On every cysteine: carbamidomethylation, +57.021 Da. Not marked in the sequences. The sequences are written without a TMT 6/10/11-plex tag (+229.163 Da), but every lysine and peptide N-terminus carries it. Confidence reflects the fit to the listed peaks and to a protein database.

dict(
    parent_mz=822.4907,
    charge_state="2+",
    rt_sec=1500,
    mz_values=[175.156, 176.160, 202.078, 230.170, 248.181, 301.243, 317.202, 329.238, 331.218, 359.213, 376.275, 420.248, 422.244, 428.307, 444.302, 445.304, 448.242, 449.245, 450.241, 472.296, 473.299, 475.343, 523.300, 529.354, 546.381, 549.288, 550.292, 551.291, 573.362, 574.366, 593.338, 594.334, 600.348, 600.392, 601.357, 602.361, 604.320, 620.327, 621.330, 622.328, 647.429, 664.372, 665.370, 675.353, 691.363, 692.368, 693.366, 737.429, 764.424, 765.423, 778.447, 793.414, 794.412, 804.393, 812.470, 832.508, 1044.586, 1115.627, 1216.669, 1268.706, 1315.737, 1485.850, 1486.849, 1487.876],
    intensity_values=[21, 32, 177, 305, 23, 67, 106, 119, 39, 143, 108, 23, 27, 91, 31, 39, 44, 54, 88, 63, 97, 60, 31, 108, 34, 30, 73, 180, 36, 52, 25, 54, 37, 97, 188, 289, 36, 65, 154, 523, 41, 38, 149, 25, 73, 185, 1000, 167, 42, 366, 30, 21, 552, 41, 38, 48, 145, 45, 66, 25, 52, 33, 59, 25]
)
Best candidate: VVTAPDNATAVK [99%]
Mods: only the fixed ones
Error: +0.5 ppm
Matched intensity: 21%
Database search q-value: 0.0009
Peptide ends: one end was not made by the enzyme
Order not fixed by the main ion series: P5-D6, N7-A8
Fragment annotation:
376.275 y1
475.343 y2
546.381 y3
647.429 y4
832.508 y6
1044.586 y8
1115.627 y9
1216.669 y10
1315.737 y11
329.238 b1
428.307 b2
529.354 b3
600.392 b4
812.470 b6
1268.706 b11
301.243 a1
230.170 tag ion

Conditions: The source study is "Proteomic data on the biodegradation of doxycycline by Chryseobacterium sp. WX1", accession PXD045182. The biological source of the sample is Chryseobacterium sp. P567. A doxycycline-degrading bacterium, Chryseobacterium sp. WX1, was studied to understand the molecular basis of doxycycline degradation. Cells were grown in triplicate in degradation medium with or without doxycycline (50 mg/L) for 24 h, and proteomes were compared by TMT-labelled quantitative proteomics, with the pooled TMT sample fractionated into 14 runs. Sample conditions: strain: WX1; material: cells; time: 24 h; medium: doxycycline degradation medium. Protein digestion was performed with trypsin. Which instrument and fragmentation? Orbitrap Exploris 480 and HCD.